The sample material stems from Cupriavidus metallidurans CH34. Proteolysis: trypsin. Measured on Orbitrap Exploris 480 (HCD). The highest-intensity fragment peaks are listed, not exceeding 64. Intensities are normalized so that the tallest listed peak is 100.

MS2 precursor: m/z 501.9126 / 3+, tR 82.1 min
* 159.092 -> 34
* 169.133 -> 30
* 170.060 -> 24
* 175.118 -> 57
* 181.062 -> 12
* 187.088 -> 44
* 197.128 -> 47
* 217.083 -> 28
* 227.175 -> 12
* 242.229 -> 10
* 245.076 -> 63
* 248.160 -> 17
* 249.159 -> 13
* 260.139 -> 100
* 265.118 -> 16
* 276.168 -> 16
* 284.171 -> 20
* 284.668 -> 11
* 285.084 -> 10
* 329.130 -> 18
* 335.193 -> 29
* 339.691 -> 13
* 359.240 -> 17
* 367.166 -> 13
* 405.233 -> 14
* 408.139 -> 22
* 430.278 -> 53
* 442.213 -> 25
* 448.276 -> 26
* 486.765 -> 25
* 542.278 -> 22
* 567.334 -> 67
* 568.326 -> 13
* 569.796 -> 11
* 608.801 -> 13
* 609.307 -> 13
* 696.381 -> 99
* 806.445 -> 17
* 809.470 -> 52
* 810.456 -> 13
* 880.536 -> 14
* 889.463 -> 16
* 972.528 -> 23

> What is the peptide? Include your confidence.
  TWDEYIEHAAIR - 99%

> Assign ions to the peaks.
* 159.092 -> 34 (immonium W)
* 169.133 -> 30 (none)
* 170.060 -> 24 (none)
* 175.118 -> 57 (y1)
* 181.062 -> 12 (none)
* 187.088 -> 44 (none)
* 197.128 -> 47 (none)
* 217.083 -> 28 (internal DE-CO)
* 227.175 -> 12 (none)
* 242.229 -> 10 (none)
* 245.076 -> 63 (internal DE)
* 248.160 -> 17 (none)
* 249.159 -> 13 (none)
* 260.139 -> 100 (a2)
* 265.118 -> 16 (none)
* 276.168 -> 16 (none)
* 284.171 -> 20 (y5²⁺)
* 284.668 -> 11 (none)
* 285.084 -> 10 (none)
* 329.130 -> 18 (none)
* 335.193 -> 29 (none)
* 339.691 -> 13 (y6-H2O²⁺)
* 359.240 -> 17 (y3)
* 367.166 -> 13 (none)
* 405.233 -> 14 (y7²⁺)
* 408.139 -> 22 (internal DEY)
* 430.278 -> 53 (y4)
* 442.213 -> 25 (none)
* 448.276 -> 26 (none)
* 486.765 -> 25 (y8²⁺)
* 542.278 -> 22 (y9-H2O²⁺)
* 567.334 -> 67 (y5)
* 568.326 -> 13 (none)
* 569.796 -> 11 (none)
* 608.801 -> 13 (y10²⁺)
* 609.307 -> 13 (y10²⁺ isotope)
* 696.381 -> 99 (y6)
* 806.445 -> 17 (none)
* 809.470 -> 52 (y7)
* 810.456 -> 13 (none)
* 880.536 -> 14 (none)
* 889.463 -> 16 (none)
* 972.528 -> 23 (y8)